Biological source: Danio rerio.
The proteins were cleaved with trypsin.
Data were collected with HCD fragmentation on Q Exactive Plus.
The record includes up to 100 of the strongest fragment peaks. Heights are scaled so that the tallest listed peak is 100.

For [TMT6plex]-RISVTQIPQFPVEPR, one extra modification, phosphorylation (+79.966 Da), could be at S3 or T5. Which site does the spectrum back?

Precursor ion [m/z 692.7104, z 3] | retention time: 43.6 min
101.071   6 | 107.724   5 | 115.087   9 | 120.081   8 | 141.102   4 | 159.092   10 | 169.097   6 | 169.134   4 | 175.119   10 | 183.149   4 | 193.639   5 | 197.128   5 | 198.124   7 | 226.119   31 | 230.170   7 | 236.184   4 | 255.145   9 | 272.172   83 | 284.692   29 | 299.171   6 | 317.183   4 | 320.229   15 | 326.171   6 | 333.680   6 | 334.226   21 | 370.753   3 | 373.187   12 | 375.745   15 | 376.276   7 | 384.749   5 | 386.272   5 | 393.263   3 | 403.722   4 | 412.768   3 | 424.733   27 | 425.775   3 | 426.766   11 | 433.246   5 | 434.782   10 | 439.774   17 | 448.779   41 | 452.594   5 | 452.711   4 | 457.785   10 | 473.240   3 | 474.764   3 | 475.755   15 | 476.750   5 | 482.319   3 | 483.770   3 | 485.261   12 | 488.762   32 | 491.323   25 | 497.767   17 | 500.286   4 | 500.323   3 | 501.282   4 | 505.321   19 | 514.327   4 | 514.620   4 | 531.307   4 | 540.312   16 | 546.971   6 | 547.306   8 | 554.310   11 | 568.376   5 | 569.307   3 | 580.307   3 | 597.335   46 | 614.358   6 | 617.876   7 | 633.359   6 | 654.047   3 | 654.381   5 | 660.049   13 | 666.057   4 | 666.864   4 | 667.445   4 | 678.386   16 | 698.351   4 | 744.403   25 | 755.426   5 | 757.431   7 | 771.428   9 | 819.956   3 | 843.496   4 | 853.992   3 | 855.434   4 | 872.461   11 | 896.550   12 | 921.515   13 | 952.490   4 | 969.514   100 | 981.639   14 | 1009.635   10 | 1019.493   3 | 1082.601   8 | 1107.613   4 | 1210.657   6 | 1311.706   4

The location is S3: [TMT6plex]-RIS[Phospho]VTQIPQFPVEPR. When tested against b3^2 at 333.680 and y11 at 1311.706, the placement at S3 holds and the placement at T5 does not.

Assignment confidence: very high, 99%
Assignments: y8 = 969.514, y2 = 272.172, y5 = 597.335, b6-H3PO4^2 = 448.779, b6-H2O^2 = 488.762, int. PQ = 226.119, b3-H3PO4^2 = 284.692, b5-H2O^2 = 424.733, y6 = 744.403, b4-H3PO4^2 = 334.226, b7-H3PO4^2 = 505.321, b6^2 = 497.767, parent-H3PO4^3 = 660.049, y8^2 = 485.261, b6-H3PO4 = 896.550, int. PQF = 373.187, b7^2 = 554.310, y7 = 872.461, y1 = 175.119, b7-H3PO4 = 1009.635, y2-NH3 = 255.145, y9 = 1082.601, imm(F) = 120.081, b9-H3PO4^2 = 617.876, tag ion = 230.170, int. PQ-CO = 198.124, y5^2 = 299.171, imm(Q) = 101.071, b3^2 = 333.680, int. PVE = 326.171, y10 = 1210.657, b5-H3PO4^2 = 384.749, b1^2 = 193.639, b3-H3PO4 = 568.376, int. PV = 197.128, b1 = 386.272, y8-NH3^2 = 476.750, int. PV-CO = 169.134, y7-NH3 = 855.434, b4-H3PO4 = 667.445, b7 = 1107.613, y4 = 500.286, int. PQFPVE = 698.351, y11 = 1311.706, y8-NH3 = 952.490, b9^2 = 666.864, int. PQFPV = 569.307, int. FPVE = 473.240, b13-H3PO4^2 = 853.992, y5-NH3 = 580.307